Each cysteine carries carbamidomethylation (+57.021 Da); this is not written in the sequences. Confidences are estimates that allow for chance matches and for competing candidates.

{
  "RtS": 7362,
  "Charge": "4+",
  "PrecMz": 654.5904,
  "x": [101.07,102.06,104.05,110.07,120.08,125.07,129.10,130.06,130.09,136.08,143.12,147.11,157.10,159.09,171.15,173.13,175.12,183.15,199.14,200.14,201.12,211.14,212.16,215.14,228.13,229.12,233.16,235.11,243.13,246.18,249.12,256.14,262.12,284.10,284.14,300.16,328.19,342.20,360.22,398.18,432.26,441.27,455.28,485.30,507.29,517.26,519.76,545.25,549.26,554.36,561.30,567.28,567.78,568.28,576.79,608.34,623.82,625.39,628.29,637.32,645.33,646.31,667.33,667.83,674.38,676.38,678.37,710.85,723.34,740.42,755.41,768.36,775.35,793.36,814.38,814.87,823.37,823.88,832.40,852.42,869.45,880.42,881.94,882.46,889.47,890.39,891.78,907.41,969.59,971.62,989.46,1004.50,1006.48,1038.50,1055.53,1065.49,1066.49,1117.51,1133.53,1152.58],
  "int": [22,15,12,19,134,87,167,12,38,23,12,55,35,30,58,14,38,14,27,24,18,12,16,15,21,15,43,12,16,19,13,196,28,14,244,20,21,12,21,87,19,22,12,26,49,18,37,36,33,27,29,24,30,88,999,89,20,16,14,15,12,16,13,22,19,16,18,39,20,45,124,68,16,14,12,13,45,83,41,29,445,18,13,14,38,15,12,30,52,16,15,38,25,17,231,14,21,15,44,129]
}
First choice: VVELLADIVQN(deam)SSLEDSQIEKER
Confidence in the match: 95%
Elemental formula: C111H187N29O43
Error: -0.5 ppm
Bonds covered: 19 of 22
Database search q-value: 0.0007
Source protein: Cytochrome b-c1 complex subunit 1, mitochondrial (Uqcrc1, Q9CZ13)
Residues: 143-165
Taxon: Mus musculus
Observed mass: 2614.332 Da
Annotation: 175.12 (y1); 432.26 (y3); 561.30 (y4); 674.38 (y5); 889.47 (y7); 1004.50 (y8); 1133.53 (y9); 567.28 (y9^2); 623.82 (y10^2); 667.33 (y11^2); 710.85 (y12^2); 768.36 (y13^2); 832.40 (y14^2); 881.94 (y15^2); 199.14 (b2); 328.19 (b3); 441.27 (b4); 554.36 (b5); 625.39 (b6); 740.42 (b7); 823.37 (y14-18^2); 823.88 (y14-17^2); 171.15 (a2); 101.07 (immonium Q); 102.06 (immonium E); 667.83 (y11^2 iso1)

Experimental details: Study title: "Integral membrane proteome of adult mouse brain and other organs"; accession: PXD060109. Sample: Mus musculus. The protease used was trypsin.